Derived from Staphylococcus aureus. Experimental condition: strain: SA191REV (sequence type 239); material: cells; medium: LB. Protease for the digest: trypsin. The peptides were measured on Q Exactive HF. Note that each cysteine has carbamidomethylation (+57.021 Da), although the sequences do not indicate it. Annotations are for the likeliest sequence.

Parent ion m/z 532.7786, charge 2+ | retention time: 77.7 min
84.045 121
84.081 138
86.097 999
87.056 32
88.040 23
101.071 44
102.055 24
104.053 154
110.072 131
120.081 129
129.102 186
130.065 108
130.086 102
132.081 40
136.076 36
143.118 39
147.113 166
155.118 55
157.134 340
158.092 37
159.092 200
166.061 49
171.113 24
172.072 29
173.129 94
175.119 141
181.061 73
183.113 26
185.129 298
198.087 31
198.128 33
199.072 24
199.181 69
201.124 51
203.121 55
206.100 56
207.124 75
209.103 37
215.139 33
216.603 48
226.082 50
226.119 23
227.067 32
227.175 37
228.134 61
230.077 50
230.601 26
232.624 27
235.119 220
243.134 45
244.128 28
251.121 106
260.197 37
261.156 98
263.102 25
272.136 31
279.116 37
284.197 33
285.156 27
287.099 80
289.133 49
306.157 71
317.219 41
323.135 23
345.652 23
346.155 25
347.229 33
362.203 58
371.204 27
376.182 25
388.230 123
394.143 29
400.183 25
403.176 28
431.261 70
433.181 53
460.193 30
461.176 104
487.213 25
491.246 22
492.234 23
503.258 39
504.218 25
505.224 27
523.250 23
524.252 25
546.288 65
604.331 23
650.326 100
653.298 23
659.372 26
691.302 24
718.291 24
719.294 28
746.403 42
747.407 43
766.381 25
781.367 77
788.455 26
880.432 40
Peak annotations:
  175.119 y1+
  388.230 y3+
  503.258 y4+
  650.326 y5+
  781.367 y6+
  880.432 y7+
  185.129 b2+
  284.197 b3+
  158.092 y1-NH3+
  272.136 y2-NH3+
  371.204 y3-NH3+
  157.134 a2+
  394.143 int. MFD
  86.097 imm. L/I
  87.056 imm. N
  88.040 imm. D
  104.053 imm. M
  120.081 imm. F
Plausible peptides:
1. LAVMFDVNR (fairly confident)
Modifications: none
Formula: C47H77N13O13S
Theoretical neutral mass: 1063.5485 Da
Precursor mass error: -5.4 ppm
Explained intensity: 38%
Measured neutral mass: 1063.543 Da
Stretches of unproven order: L1-A2, V7-N8
Looks chimeric with: QDPHAWLSLDNGIK/3 at m/z 531.94, with y1+ 147.113, y2+ 260.197, y3+ 317.219, y4+ 431.261, y5+ 546.288, y6+ 659.372, y7+ 746.403